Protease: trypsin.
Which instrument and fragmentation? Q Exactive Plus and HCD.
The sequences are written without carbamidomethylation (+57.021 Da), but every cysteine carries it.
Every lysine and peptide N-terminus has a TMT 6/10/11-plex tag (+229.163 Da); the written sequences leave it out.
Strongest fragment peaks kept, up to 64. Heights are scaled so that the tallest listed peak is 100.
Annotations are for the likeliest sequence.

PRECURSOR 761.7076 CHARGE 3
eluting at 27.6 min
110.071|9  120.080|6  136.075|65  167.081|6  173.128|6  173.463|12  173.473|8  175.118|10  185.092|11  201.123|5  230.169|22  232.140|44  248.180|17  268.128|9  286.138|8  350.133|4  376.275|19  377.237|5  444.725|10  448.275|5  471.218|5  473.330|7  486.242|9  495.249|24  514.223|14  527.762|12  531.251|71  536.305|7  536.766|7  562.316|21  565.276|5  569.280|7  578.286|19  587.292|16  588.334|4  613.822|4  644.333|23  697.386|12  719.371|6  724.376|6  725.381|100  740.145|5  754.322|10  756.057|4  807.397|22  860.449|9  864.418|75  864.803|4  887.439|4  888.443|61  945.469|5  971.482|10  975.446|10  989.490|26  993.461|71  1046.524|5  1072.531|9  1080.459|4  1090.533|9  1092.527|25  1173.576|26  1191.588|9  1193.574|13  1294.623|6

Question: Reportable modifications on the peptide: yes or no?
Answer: Yes (deamidation on N17).

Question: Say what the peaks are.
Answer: b5 (725.381) | y8 (864.418) | y9 (993.461) | y5 (531.251) | Y immonium (136.075) | b6 (888.443) | y2 (232.140) | b9-H2O (1173.576) | b7 (989.490) | y10 (1092.527) | y6 (644.333) | y7 (807.397) | cleaved tag (230.169) | b4 (562.316) | y5-NH3 (514.223) | y11 (1193.574) | a5 (697.386) | int(PS) (185.092) | b7-H2O (971.482) | y9-H2O (975.446) | y1 (175.118) | a6 (860.449) | b8-H2O (1072.531) | b9 (1191.588) | b8 (1090.533) | int(VEG-H2O) (268.128) | int(VEG) (286.138) | int(PS-H2O) (167.081) | F immonium (120.080) | y12 (1294.623) | int(TV-CO) (173.128) | int(TV) (201.123) | b2 (448.275) | b1 (377.237) | int(EGY) (350.133)

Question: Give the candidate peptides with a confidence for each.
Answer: FAGGYYTTTVEGYIPSN[Deamidated]GR - 98%

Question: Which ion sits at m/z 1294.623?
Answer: m/z 1294.623 is y12: the last 12 residues (TTVEGYIPSNGR), charge 1+.

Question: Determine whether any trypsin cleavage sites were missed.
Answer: No missed cleavages.

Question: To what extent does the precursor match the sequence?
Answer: That is an error of -2.1 ppm, since the calculated m/z is 761.7092.

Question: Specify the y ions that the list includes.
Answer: y1, y2, y5, y6, y7, y8, y9, y10, y11 and y12.